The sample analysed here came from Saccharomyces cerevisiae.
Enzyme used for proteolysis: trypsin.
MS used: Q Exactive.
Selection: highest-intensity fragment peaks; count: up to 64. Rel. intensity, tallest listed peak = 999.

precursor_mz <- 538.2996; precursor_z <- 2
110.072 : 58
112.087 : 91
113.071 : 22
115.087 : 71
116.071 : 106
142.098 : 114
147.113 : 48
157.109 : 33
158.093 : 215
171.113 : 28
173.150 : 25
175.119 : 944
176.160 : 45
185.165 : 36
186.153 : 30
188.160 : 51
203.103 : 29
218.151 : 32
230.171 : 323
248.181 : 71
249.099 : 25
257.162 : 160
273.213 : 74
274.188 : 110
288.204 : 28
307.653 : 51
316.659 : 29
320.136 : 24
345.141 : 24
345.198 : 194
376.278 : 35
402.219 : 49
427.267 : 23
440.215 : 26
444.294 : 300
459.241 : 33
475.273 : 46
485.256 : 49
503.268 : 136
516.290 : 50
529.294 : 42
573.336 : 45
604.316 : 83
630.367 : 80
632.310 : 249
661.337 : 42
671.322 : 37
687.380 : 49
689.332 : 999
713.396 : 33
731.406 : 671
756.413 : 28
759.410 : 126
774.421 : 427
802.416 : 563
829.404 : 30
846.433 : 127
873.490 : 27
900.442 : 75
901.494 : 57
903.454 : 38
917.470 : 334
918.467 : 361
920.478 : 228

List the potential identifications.
- [+229.1629]-DGTEGLVR 0.99

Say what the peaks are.
mz,ion
112.09,R-NH3 immonium
157.11,y1-H2O
158.09,y1-NH3
171.11,internal GL
175.12,y1
230.17,cleaved tag
257.16,y2-NH3
274.19,y2
345.14,internal GTEG
345.20,b1
402.22,b2
427.27,y4-NH3
444.29,y4
475.27,a3
485.26,b3-H2O
503.27,b3
529.29,precursor-H2O++
573.34,y5
604.32,a4
632.31,b4
661.34,a5
671.32,b5-H2O
689.33,b5
713.40,y7-H2O
731.41,y7
774.42,a6
802.42,b6

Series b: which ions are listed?
b1, b2, b3, b4, b5 and b6.

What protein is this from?
ATP synthase subunit beta, mitochondrial (ATP2, P00830), residues 98 to 105.